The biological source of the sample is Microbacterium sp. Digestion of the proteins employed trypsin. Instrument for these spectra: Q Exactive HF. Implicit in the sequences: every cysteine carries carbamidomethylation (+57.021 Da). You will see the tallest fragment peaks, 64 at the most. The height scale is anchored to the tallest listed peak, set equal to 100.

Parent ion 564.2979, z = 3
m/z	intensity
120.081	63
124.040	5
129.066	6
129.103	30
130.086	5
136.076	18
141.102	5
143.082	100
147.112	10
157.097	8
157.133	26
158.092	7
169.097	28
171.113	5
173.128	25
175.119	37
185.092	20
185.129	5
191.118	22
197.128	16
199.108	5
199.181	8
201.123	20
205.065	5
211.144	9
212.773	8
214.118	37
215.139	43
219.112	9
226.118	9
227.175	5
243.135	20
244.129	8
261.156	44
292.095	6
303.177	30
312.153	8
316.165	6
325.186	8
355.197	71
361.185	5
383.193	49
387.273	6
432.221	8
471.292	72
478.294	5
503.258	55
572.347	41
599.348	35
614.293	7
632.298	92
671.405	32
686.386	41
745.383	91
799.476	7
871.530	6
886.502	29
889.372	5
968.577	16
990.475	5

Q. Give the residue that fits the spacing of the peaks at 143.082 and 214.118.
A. Gap: 71.036 | Match: alanine (A) | Residue mass: 71.037

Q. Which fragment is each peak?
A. 147.112 = y1 +K, 261.156 = y2 +N, 471.292 = y4 +PL, 572.347 = y5 +T, 671.405 = y6 +V, 871.530 = y8 +SI, 968.577 = y9 +P, 143.082 = b2 +AA, 214.118 = b3 +A, 361.185 = b4 +F, 432.221 = b5 +A, 129.103 = y1-18, 130.086 = y1-17, 244.129 = y2-17, 889.372 = b10-18, 292.095 = int(GM[Oxidation]S), 325.186 = int(PLN), 120.081 = imm F

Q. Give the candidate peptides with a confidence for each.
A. AAAFAGM[Oxidation]SPSIVTPLNK
Conf.: good